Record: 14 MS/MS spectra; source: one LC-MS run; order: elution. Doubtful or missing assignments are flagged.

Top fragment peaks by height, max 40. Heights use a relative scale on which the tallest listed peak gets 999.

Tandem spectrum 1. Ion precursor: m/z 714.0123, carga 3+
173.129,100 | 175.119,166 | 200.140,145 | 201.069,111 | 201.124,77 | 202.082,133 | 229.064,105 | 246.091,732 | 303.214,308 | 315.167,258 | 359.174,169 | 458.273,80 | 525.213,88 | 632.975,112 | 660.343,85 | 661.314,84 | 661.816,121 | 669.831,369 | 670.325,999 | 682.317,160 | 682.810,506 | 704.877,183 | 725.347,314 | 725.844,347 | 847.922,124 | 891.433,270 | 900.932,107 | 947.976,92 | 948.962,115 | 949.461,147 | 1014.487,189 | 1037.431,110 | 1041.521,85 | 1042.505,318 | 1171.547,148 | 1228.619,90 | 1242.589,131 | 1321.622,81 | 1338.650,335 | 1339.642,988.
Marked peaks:
mz,ion
175.12,y1 +R
303.21,y2 +K
660.34,y5 +NQN(deam)
1042.51,y9
1171.55,y10 +E
1339.64,y12 +PA
670.33,y12(2+)
847.92,y15(2+) +NLQ
891.43,y16(2+) +S
947.98,y17(2+) +L
246.09,b2 +MN
359.17,b3 +L
1242.59,b12
1321.62,y12-H2O
661.31,y12-H2O(2+)
661.82,y12-NH3(2+)
725.35,y13-H2O(2+)
725.84,y13-NH3(2+)
229.06,b2-NH3
173.13,internal LS-CO
201.12,internal LS
202.08,internal SN
315.17,internal NLS
Likeliest peptide: MNLSNLQPAEGSTHNQN(deam)KR (prob. 75%) or MNLSNLQPAEGSTHN(deam)QNKR (prob. 15%)
Positional isomers that this scan does not fully resolve.
Precursor neutral mass: 2139.015 Da

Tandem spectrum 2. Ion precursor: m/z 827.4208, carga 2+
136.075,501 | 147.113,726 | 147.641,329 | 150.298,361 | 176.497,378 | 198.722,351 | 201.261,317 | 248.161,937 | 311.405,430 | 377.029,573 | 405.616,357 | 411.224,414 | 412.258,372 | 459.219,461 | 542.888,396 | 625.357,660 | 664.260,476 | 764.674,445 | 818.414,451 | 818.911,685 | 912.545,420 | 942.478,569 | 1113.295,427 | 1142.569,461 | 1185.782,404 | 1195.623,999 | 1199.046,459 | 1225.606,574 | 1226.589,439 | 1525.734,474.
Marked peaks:
mz,ion
147.11,y1 +K
248.16,y2 +T
411.22,y3 +Y
625.36,y5 +LT
942.48,y8 +STE
1195.62,y11 +GPV
1525.73,y14 +TNN(deam)
459.22,b4
1142.57,b11
1225.61,b12-H2O
1226.59,b12-NH3
818.41,parent-H2O(2+)
818.91,parent-NH3(2+)
136.08,imm. Y
Likeliest peptide: KTNN(deam)GPVSTELTYTK (prob. 95%)
Chemical formula: C71H116N18O27 | Precursor error: +0.8 ppm | Share of listed intensity explained: 56% | Precursor neutral mass: 1652.827 Da | Order not fixed by the main ion series: T2-N4, G5-V7, S8-E10

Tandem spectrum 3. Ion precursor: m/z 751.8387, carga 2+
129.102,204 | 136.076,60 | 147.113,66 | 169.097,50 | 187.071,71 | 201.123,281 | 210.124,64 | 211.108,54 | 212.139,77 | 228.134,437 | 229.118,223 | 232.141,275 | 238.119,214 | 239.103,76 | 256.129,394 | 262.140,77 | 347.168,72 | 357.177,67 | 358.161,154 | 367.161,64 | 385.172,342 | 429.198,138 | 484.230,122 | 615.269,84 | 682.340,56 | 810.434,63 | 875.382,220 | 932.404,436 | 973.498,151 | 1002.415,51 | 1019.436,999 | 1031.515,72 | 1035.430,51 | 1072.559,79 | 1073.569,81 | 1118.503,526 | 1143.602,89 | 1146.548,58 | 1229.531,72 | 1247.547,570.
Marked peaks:
mz,ion
232.14,y2 +GR
347.17,y3 +D
484.23,y4 +H
615.27,y5 +M
875.38,y7 +PY
932.40,y8 +G
1118.50,y10 +VS
1247.55,y11 +E
256.13,b2 +(ac)-NV
385.17,b3 +E
1229.53,y11-H2O
238.12,b2-H2O
239.10,b2-NH3
367.16,b3-H2O
1002.42,b9-NH3
228.13,a2
357.18,a3
201.12,internal VE-CO
211.11,internal VE-H2O
229.12,internal VE
136.08,imm. Y
Likeliest peptide: (ac)-NVEVSGPYMHDGR (prob. 30%)
Precursor neutral mass: 1501.663 Da

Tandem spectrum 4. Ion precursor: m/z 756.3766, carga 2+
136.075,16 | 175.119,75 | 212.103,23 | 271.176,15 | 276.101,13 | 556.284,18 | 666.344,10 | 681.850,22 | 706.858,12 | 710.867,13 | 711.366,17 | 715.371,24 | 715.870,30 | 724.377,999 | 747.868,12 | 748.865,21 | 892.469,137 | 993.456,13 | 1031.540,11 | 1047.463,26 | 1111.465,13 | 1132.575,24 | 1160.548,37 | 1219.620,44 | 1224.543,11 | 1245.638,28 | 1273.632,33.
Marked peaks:
mz,ion
175.12,y1 +R
724.38,y6
892.47,y8 +PA
276.10,b2 +M(ox)Q
1111.47,b10
1224.54,b11 +L
271.18,y2-NH3
1031.54,y9-NH3
1219.62,y11-NH3
212.10,b2-CH4SO
556.28,b5-CH4SO
1047.46,b10-CH4SO
1160.55,b11-CH4SO
1273.63,b12-CH4SO
747.87,parent-NH3(2+)
136.08,imm. Y
Likeliest peptide: M(ox)QSTRPAGCYLIR (prob. 99%)
Chemical formula: C63H106N20O19S2 | Precursor error: +0.1 ppm | Share of listed intensity explained: 87% | Precursor neutral mass: 1510.739 Da | Order not fixed by the main ion series: M1-Q2, S3-R5, P6-A7, G8-Y10

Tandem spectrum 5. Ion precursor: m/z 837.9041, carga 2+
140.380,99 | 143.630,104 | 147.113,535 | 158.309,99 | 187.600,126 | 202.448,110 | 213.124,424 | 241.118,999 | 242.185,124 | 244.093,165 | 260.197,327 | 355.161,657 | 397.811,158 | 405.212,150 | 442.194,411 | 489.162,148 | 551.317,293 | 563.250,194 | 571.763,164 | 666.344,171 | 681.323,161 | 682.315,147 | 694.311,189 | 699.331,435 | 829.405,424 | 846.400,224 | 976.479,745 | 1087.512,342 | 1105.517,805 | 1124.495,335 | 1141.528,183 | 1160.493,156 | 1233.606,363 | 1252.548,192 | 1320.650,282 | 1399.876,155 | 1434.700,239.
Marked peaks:
mz,ion
147.11,y1 +K
260.20,y2 +L
551.32,y4 +QY
666.34,y5 +D
829.41,y6 +Y
976.48,y7 +F
1105.52,y8 +E
1233.61,y9 +K
1320.65,y10 +S
1434.70,y11 +N
241.12,b2 +(+26)-VD
355.16,b3 +N
442.19,b4 +S
699.33,b6 +KE
846.40,b7 +F
1124.50,b9 +YD
1252.55,b10 +Q
242.19,y2-H2O
1087.51,y8-H2O
681.32,b6-H2O
213.12,a2
244.09,internal DQ
405.21,internal KEF
Likeliest peptide: (+26)-VDNSKEFYDQYLK (prob. 90%)
Precursor error: -0.0 ppm | Share of listed intensity explained: 81% | Precursor neutral mass: 1673.794 Da | Order not fixed by the main ion series: V1-D2

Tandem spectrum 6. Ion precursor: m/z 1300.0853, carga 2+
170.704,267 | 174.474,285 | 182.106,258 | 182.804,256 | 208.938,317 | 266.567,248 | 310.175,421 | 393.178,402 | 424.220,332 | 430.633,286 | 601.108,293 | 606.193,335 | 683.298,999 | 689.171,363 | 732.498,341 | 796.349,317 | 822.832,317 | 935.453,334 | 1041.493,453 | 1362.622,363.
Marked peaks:
mz,ion
310.18,y2 +YK
424.22,y3 +N
683.30,y6 +SGN(deam)
1041.49,y10
1362.62,y13 +TGY
393.18,internal TGAY
Likeliest peptide: WTGAYLSDAGTNTGYGTTVSGN(deam)NYK (prob. 35%) or WTGAYLSDAGTNTGYGTTVSGNN(deam)YK (prob. 25%)
Positional isomers that this scan does not fully resolve.
Precursor neutral mass: 2598.156 Da

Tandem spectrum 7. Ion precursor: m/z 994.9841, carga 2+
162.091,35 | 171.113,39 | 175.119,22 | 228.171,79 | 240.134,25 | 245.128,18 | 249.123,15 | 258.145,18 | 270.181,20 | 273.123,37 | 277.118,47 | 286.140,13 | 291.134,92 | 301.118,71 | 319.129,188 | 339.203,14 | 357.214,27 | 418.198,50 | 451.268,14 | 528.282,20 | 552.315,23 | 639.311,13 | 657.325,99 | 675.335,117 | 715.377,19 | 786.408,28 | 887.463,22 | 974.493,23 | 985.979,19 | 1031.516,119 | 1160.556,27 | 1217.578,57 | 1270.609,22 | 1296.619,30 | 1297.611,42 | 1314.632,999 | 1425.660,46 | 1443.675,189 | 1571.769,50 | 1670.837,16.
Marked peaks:
mz,ion
175.12,y1 +R
451.27,y3 +YI
552.32,y4 +T
715.38,y5 +Y
786.41,y6 +A
887.46,y7 +T
974.49,y8 +S
1031.52,y9 +G
1160.56,y10 +E
1217.58,y11 +G
1314.63,y12 +P
1443.68,y13 +E
1571.77,y14 +K
1670.84,y15 +V
319.13,b2 +(ac)-FE
418.20,b3 +V
675.34,b5 +KE
1296.62,y12-H2O
1297.61,y12-NH3
1425.66,y13-H2O
301.12,b2-H2O
528.28,b4-H2O
657.33,b5-H2O
162.09,a1
291.13,a2
985.98,parent-H2O(2+)
228.17,internal VK
240.13,internal KE-H2O
258.15,internal KE
339.20,internal EVK-H2O
357.21,internal EVK
Likeliest peptide: (ac)-FEVKEPGEGSTAYTYIR (prob. 90%)
Chemical formula: C90H133N21O30 | Precursor error: +0.5 ppm | Share of listed intensity explained: 92% | Precursor neutral mass: 1987.954 Da | Order not fixed by the main ion series: F1-E2, Y15-I16

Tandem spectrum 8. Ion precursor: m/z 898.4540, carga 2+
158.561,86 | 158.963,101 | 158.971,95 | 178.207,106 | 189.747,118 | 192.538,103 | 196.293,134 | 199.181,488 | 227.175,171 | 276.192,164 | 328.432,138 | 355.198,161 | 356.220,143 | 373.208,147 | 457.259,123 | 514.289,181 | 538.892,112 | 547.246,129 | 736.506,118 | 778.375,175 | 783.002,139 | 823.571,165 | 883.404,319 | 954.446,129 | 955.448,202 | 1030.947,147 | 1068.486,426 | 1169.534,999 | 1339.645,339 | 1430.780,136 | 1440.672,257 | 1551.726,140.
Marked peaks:
mz,ion
883.40,y7
954.45,y8 +A
1068.49,y9 +N
1169.53,y10 +T
1339.65,y12 +GI
1440.67,y13 +T
227.18,b2 +LI
356.22,b3 +E
457.26,b4 +T
514.29,b5 +G
778.38,y6-H2O
1551.73,y14-H2O
199.18,a2
373.21,internal TGIT
Likeliest peptide: LIETGITNASSFNW(ox)AR (prob. 65%)
Precursor neutral mass: 1794.893 Da

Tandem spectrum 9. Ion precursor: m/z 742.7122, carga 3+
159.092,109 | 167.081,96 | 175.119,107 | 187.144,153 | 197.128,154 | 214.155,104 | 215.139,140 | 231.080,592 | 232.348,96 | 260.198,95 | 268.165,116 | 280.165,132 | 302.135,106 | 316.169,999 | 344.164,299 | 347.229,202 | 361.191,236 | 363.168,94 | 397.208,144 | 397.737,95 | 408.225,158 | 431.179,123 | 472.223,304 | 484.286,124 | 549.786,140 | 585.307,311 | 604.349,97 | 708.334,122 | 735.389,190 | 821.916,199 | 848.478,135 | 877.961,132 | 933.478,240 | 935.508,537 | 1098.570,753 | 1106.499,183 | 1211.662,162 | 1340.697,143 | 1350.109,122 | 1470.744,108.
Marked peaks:
mz,ion
260.20,y2 +LK
347.23,y3 +S
484.29,y4 +H
735.39,y6 +NH
848.48,y7 +I
935.51,y8 +S
1098.57,y9 +Y
549.79,y9(2+)
1211.66,y10 +I
1340.70,y11 +E
877.96,y15(2+)
231.08,b2 +(ac)-MG
344.16,b3 +L
472.22,b4 +Q
585.31,b5 +L
933.48,y16-NH3(2+)
316.17,a3
187.14,internal LT-CO
197.13,internal LT-H2O
215.14,internal LT
302.14,internal TAE
431.18,internal TAEE
Likeliest peptide: (ac)-MGLQLTAEEIYSINHHSLK (prob. 90%)
Chemical formula: C98H156N26O31S | Precursor error: -0.1 ppm | Share of listed intensity explained: 72% | Precursor neutral mass: 2225.115 Da | Order not fixed by the main ion series: M1-G2, T6-E8, N14-H15, L18-K19

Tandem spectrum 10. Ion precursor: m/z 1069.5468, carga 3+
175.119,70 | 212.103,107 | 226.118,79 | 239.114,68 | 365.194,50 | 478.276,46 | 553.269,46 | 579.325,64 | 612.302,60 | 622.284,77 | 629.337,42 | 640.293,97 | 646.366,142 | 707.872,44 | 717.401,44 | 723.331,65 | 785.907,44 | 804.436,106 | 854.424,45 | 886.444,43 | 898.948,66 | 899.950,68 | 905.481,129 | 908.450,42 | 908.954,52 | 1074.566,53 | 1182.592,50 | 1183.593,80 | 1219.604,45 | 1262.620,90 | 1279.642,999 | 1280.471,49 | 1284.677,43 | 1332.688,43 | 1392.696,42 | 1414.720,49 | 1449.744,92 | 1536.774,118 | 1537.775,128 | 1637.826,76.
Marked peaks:
mz,ion
175.12,y1 +R
646.37,y5
717.40,y6 +A
804.44,y7 +S
905.48,y8 +T
1182.59,y10 +NY
1279.64,y11 +P
1449.74,y13 +GI
1536.77,y14 +S
1637.83,y15 +T
640.29,b6
854.42,b8 +TI
553.27,b10(2+) +HN
629.34,y5-NH3
1262.62,y11-NH3
622.28,b6-H2O
723.33,b7-H2O
1414.72,b13-H2O
707.87,b13-H2O(2+)
898.95,b17-H2O(2+)
212.10,internal PN
239.11,internal TH
365.19,internal IHN
478.28,internal IHNL
1537.78,y14 13C
Likeliest peptide: EN(-nh3)GDKITIHNLLTHTSGIPNYTSAPNFLR (prob. 35%)
Precursor neutral mass: 3205.619 Da

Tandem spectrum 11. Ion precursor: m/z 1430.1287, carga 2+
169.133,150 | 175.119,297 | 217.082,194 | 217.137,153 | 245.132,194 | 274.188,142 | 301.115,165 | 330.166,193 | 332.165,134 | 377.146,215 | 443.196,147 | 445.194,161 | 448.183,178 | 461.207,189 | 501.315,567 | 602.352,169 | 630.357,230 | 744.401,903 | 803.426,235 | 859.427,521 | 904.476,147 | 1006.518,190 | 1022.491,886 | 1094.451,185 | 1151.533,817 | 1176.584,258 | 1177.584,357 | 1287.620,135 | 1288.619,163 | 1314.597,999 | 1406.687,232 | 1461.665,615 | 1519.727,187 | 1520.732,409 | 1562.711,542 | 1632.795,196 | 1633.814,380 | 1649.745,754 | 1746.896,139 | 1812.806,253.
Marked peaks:
mz,ion
175.12,y1 +R
274.19,y2 +V
501.32,y5 +GGL
630.36,y6 +E
744.40,y7 +N
859.43,y8 +D
1022.49,y9 +Y
1151.53,y10 +E
1314.60,y11 +Y
1461.67,y12 +F
1562.71,y13 +T
1649.75,y14 +S
1812.81,y15 +Y
245.13,b2 +LM
332.17,b3 +S
461.21,b4 +E
443.20,b4-H2O
217.14,a2
217.08,internal SE
301.12,internal NEG
330.17,internal SEL
445.19,internal SELD
Likeliest peptide: LMSELDENNYSTFYEYDNEGGLVR via the M+1 peak (prob. 98%)
Chemical formula: C124H180N30O46S | Share of listed intensity explained: 70% | Precursor neutral mass: 2858.243 Da (M+1 peak) | Order not fixed by the main ion series: L1-M2, L5-N9, G20-L22

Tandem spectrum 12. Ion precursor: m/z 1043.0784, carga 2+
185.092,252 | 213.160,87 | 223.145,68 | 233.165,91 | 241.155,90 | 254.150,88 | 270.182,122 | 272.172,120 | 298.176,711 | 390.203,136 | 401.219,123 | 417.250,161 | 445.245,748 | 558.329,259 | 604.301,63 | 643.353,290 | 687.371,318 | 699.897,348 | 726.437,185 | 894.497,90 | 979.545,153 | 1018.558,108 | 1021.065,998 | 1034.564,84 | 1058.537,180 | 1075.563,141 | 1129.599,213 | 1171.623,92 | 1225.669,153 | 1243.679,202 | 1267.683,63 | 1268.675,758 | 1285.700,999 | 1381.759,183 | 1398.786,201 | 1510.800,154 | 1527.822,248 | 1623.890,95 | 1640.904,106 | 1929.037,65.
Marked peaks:
mz,ion
272.17,y2 +PR
726.44,y6
1075.56,y9 +GYE
1285.70,y11 +PI
643.35,y11(2+)
1398.79,y12 +L
699.90,y12(2+)
1527.82,y13 +E
1640.90,y14 +I
894.50,y15(2+) +F
979.55,y17(2+) +GL
185.09,b2 +(+26)-TG
298.18,b3 +L
445.25,b4 +F
558.33,b5 +I
687.37,b6 +E
1058.54,y9-NH3
1171.62,y10-NH3
1267.68,y11-H2O
1268.68,y11-NH3
1381.76,y12-NH3
1510.80,y13-NH3
1623.89,y14-NH3
270.18,a3
417.25,a4
1034.56,parent-NH3(2+)
390.20,internal FIE
Likeliest peptide: (+26)-TGLFIELPIGYEAQVRPR (prob. 90%)
Precursor error: +0.2 ppm | Share of listed intensity explained: 75% | Precursor neutral mass: 2084.142 Da | Order not fixed by the main ion series: P8-I9, G10-E12, A13-R16, P17-R18

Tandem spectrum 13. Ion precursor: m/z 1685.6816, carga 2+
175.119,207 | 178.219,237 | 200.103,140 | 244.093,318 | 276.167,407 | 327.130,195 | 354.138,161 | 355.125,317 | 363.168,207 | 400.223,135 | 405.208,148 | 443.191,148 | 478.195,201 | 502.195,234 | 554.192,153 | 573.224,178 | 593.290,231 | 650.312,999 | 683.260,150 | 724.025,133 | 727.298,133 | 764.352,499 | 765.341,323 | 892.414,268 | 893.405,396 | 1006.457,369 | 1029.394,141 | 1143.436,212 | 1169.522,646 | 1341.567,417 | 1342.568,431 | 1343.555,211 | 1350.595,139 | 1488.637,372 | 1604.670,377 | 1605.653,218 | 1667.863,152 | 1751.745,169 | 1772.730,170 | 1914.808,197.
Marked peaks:
mz,ion
175.12,y1 +R
276.17,y2 +T
405.21,y3 +E
593.29,y5 +ST
650.31,y6 +G
764.35,y7 +N
892.41,y8 +Q
1006.46,y9 +N
1169.52,y10 +Y
1488.64,y13 +FGD
200.10,b2 +AQ
443.19,b5 +N(deam)GA
1143.44,b11
354.14,b4-H2O
355.13,b4-NH3
244.09,internal QN(deam)
363.17,internal GAFS
Likeliest peptide: AQN(deam)GAFSMGYDPTDYFDFGDYNQNGSTETR via the M+1 peak (prob. 90%)
Chemical formula: C145H197N37O55S | Share of listed intensity explained: 53% | Precursor neutral mass: 3369.349 Da (M+1 peak) | Order not fixed by the main ion series: A1-Q2, N3-A5, F6-D11, P12-D17, F18-D20, S26-T27

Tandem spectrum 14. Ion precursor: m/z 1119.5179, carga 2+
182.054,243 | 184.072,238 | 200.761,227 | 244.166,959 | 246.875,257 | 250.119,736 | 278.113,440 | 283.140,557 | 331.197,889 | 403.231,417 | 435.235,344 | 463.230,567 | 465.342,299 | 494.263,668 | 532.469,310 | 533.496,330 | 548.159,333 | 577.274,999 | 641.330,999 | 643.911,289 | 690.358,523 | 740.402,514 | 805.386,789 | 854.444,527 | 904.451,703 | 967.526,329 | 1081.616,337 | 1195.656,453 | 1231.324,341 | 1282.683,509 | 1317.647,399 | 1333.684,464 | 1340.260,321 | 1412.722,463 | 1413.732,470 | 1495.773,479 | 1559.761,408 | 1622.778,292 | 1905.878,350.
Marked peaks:
mz,ion
244.17,y2 +PK
331.20,y3 +S
494.26,y4 +Y
641.33,y5 +F
740.40,y6 +V
854.44,y7 +N
967.53,y8 +L
1412.72,y12
1559.76,y13 +M(ox)
278.11,b2 +NY
1495.77,y13-CH4SO
548.16,b5-NH3
250.12,a2
1413.73,y12 13C
Likeliest peptide: NYGDDIM(ox)MSNLLNVFYSPK via the M+1 peak (prob. 95%)
Chemical formula: C99H149N23O32S2 | Share of listed intensity explained: 44% | Precursor neutral mass: 2237.021 Da (M+1 peak) | Order not fixed by the main ion series: N1-Y2, G3-I6, M8-L11, P18-K19

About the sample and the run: The sample material stems from Flavobacterium johnsoniae UW101. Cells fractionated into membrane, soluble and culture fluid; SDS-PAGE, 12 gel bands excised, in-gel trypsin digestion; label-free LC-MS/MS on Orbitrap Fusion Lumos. The peptides come from proteins digested with trypsin. MS used: Orbitrap Fusion Lumos.